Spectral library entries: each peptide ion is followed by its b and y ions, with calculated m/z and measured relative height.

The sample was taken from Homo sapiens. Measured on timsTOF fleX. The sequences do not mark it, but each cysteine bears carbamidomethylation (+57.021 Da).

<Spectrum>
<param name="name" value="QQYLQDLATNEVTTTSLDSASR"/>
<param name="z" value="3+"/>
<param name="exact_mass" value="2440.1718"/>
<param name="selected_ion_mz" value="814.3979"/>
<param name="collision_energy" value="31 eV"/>
<moz>262.1510 333.1881 418.7090 420.2201 519.7567 533.2719 535.2471 569.2910 633.8123 648.3311 661.3304 690.8337 735.3632 741.3575 776.3574 776.8761 833.4182 836.4108 889.4414 890.9316 937.4585 960.4785 1038.5062 1061.5262 1137.5746 1175.5691 1304.6117 1380.6602</moz>
<rel_int>71.2 33.7 44.0 52.7 25.0 42.4 42.4 40.2 46.2 69.6 43.5 38.6 40.7 32.6 31.0 73.3 48.9 32.1 47.8 26.6 26.1 29.4 100.0 11.4 29.9 18.5 15.2 12.5</rel_int>
<ion>"y2" "y3" "y8++" "y4" "y10++" "b4" "y5" "y11++" "y12++" "y6" "b5" "y13++" "y7" "y14++" "b6" "y15++" "y16++" "y8" "b7" "y17++" "y9" "b8" "y10" "b9" "y11" "b10" "b11" "y13"</ion>
</Spectrum>

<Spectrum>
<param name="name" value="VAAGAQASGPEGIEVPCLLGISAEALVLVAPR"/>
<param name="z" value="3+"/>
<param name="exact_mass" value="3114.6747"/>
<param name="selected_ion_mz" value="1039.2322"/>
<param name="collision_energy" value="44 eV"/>
<moz>343.2088 442.2773 555.3613 654.4297 713.3577 767.5138 890.0135 939.5477 967.5935 996.4745 1038.6306 1109.5586 1125.6626 1238.6012 1337.6696 1373.7440</moz>
<rel_int>31.7 100.0 38.6 37.9 35.9 41.4 66.9 60.0 8.3 63.4 37.2 34.5 15.2 37.2 68.3 15.2</rel_int>
<ion>"y3" "y4" "y5" "y6" "b9" "y7" "y17++" "y18++" "y9" "b12" "y10" "b13" "y11" "b14" "b15" "y27++"</ion>
</Spectrum>

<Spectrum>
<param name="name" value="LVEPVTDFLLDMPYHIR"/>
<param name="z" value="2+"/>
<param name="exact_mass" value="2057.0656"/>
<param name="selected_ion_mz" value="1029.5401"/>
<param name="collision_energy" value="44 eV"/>
<moz>342.2024 425.2619 538.3235 639.3712 685.3780 754.3981 816.4185 901.4666 931.4454 1014.5506 1044.5295 1127.6346 1157.6135 1419.7090</moz>
<rel_int>40.3 54.2 54.2 36.4 70.6 45.7 45.7 36.4 43.4 19.4 100.0 44.2 77.5 72.1</rel_int>
<ion>"b3" "y3" "b5" "b6" "y5" "b7" "y6" "b8" "y7" "b9" "y8" "b10" "y9" "y11"</ion>
</Spectrum>

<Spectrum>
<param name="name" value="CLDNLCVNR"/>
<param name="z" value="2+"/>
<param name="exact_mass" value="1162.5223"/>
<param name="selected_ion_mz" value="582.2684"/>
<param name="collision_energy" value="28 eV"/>
<moz>388.2303 389.1489 548.2609 616.2759 661.3450 775.3879 890.4149 989.4179 1003.4990</moz>
<rel_int>38.3 58.9 47.2 100.0 34.4 41.7 67.8 62.2 42.8</rel_int>
<ion>"y3" "b3" "y4" "b5" "y5" "y6" "y7" "b8" "y8"</ion>
</Spectrum>

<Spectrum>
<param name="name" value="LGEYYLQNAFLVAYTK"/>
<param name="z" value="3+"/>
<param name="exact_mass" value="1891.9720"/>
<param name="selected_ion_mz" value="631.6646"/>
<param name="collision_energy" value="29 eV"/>
<moz>300.1554 347.7103 411.2238 482.2609 577.8138 581.3293 626.2820 634.3559 694.4134 715.8876 739.3661 841.4818 867.4247 912.5189 981.4677 1026.5619 1052.5048 1154.6205 1199.5731 1312.6572</moz>
<rel_int>43.2 100.0 47.2 60.0 84.8 73.6 75.2 72.8 86.4 73.6 48.0 86.4 32.0 45.6 27.2 57.6 48.8 56.0 21.6 41.6</rel_int>
<ion>"b3" "y6++" "y3" "y4" "y10++" "y5" "b5" "y11++" "y6" "y12++" "b6" "y7" "b7" "y8" "b8" "y9" "b9" "y10" "b10" "b11"</ion>
</Spectrum>

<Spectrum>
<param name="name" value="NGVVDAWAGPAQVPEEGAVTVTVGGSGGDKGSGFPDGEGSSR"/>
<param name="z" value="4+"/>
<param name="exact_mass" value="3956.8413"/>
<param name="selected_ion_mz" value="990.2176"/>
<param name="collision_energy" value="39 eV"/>
<moz>271.1401 402.6778 485.2354 556.2725 707.2955 804.3483 813.3890 870.4105 1055.9855 1095.4701 1166.5590 1169.5490 1265.6273 1347.1179</moz>
<rel_int>85.8 100.0 65.7 53.5 49.5 54.5 90.9 40.4 45.5 40.4 46.5 66.7 53.5 80.8</rel_int>
<ion>"b3" "y8++" "b5" "b6" "y7" "y8" "b8" "b9" "y23++" "y11" "b12" "y26++" "b13" "y29++"</ion>
</Spectrum>

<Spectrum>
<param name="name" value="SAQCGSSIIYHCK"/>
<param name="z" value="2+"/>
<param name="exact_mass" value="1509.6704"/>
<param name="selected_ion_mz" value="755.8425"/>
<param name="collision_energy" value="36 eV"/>
<moz>287.1350 307.1435 444.2024 447.1656 591.2191 607.2657 678.2512 720.3497 791.3352 833.4338 904.4193 920.4658 1007.4979 1064.5193 1067.4827 1204.5415 1224.5500</moz>
<rel_int>90.8 71.7 55.8 100.0 65.0 75.0 20.0 73.3 72.5 40.8 8.3 61.7 20.8 65.8 25.0 8.3 39.2</rel_int>
<ion>"b3" "y2" "y3" "b4" "b6" "y4" "b7" "y5" "b8" "y6" "b9" "y7" "y8" "y9" "b10" "b11" "y10"</ion>
</Spectrum>

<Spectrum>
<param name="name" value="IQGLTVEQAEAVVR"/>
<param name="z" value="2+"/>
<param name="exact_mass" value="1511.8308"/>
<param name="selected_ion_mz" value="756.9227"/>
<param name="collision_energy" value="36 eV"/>
<moz>242.1499 274.1874 299.1714 373.2558 412.2554 444.2929 513.3031 573.3355 612.3715 644.3726 741.4141 772.4312 869.4727 901.4738 940.5098 1000.5422 1069.5524 1101.5898 1140.5895 1214.6740 1271.6954</moz>
<rel_int>60.4 97.0 97.8 70.9 61.2 49.2 56.7 78.4 66.4 53.0 89.6 51.5 16.4 65.7 32.8 100.0 24.6 53.7 55.2 33.6 38.1</rel_int>
<ion>"b2" "y2" "b3" "y3" "b4" "y4" "b5" "y5" "b6" "y6" "b7" "y7" "b8" "y8" "b9" "y9" "b10" "y10" "b11" "y11" "y12"</ion>
</Spectrum>

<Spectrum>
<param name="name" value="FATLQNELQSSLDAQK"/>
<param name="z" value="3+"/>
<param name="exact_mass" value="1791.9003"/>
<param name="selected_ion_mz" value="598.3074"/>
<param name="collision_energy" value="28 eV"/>
<moz>433.2445 438.7247 461.2354 561.3031 574.3195 616.8095 661.3515 675.3461 748.3835 804.3887 876.4421 917.4727 989.5262 1232.6117</moz>
<rel_int>33.3 70.5 55.1 29.5 45.5 43.6 50.0 48.7 100.0 57.7 39.7 25.0 8.3 18.6</rel_int>
<ion>"b4" "y8++" "y4" "b5" "y5" "y11++" "y6" "b6" "y7" "b7" "y8" "b8" "y9" "y11"</ion>
</Spectrum>

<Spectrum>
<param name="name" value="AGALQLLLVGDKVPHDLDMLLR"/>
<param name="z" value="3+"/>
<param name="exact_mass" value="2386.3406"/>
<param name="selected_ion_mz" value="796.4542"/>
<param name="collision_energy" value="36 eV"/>
<moz>313.1870 441.2456 506.7658 532.3276 554.3297 555.2922 604.8264 639.8926 647.3545 667.4138 668.8739 726.3874 754.8981 756.9485 760.4386 780.4978 804.4323 860.9744 871.0040 875.4655 879.5662 917.5164 928.5175 936.5877 974.0584 1038.0878 1051.6146 1094.6298 1107.1217 1109.5771 1130.1483 1179.7096 1208.6456 1278.7780</moz>
<rel_int>88.9 43.7 82.2 8.1 45.9 80.0 55.6 66.7 31.1 83.7 83.0 68.2 48.1 54.1 41.5 56.3 91.8 76.3 39.3 32.6 48.9 70.4 60.7 36.3 47.4 100.0 32.6 43.0 42.2 9.6 40.0 42.2 20.0 28.1</rel_int>
<ion>"b4" "b5" "y8++" "y4" "b6" "y9++" "y10++" "b13++" "y5" "b7" "y11++" "y12++" "y13++" "b15++" "y6" "b8" "y14++" "y15++" "b17++" "y7" "b9" "y16++" "b18++" "b10" "y17++" "y18++" "b11" "y19++" "b21++" "y9" "y20++" "b12" "y10" "b13"</ion>
</Spectrum>

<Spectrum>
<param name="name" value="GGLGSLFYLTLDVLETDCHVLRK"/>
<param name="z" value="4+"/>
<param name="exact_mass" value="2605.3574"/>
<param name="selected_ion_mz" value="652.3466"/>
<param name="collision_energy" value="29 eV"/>
<moz>285.1557 406.7316 485.2718 514.7689 579.2902 632.3402 635.8323 685.3665 742.8799 795.4036 799.4219 812.4559 849.9458 906.4879 908.4876 927.4829 988.0195 1009.5353 1061.5537 1118.0957 1157.5731 1237.6464</moz>
<rel_int>52.5 34.6 34.6 50.8 38.0 13.4 82.1 48.0 100.0 27.4 29.1 32.4 45.8 51.4 14.5 45.2 44.7 48.6 29.1 59.2 45.8 38.5</rel_int>
<ion>"b4" "y6++" "b6" "y8++" "y9++" "b7" "y10++" "y11++" "y12++" "b8" "y13++" "y6" "y14++" "y15++" "b9" "y7" "y16++" "b10" "y17++" "y18++" "y9" "b12"</ion>
</Spectrum>